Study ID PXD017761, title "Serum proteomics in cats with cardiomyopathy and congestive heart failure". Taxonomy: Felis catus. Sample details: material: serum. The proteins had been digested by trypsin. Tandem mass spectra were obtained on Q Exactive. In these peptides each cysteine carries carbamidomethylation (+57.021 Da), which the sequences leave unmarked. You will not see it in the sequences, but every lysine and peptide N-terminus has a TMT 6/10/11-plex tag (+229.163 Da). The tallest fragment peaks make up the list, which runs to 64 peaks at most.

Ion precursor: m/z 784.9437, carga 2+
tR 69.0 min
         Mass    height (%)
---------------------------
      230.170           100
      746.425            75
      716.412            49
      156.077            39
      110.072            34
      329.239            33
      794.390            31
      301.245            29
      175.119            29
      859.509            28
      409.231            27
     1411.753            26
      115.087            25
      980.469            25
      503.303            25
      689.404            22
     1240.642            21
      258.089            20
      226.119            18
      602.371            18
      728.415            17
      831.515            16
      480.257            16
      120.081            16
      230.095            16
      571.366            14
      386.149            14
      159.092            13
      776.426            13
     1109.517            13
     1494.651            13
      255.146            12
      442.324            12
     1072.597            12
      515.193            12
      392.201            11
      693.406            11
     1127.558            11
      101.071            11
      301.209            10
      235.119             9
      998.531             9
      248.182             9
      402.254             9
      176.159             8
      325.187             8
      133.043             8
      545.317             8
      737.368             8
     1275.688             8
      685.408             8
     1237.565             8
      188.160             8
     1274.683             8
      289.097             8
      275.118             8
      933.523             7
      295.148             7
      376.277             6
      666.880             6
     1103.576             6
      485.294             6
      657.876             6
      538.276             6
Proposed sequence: VLENTFRPQVH [0.99]
Monoisotopic mass: 1567.8674 Da; Mass error: +3.5 ppm; Explained intensity: 37%; Cleavages seen: 8 of 10; Neutral mass: 1567.873 Da; Specificity: one end was not made by the enzyme; Stretches of unproven order: T5-F6, P8-Q9
Peak assignments:
  101.071 immonium Q
  110.072 immonium H
  120.081 immonium F
  156.077 y1
  230.170 intact tag
  255.146 y2
  301.245 a1
  325.187 internal PQV
  329.239 b1
  442.324 b2
  480.257 y4
  545.317 b7 2+
  571.366 b3
  657.876 b9 2+
  685.408 b4
  776.426 precursor-NH3 2+
  933.523 b6
  1072.597 b7-NH3
  1127.558 y9
  1240.642 y10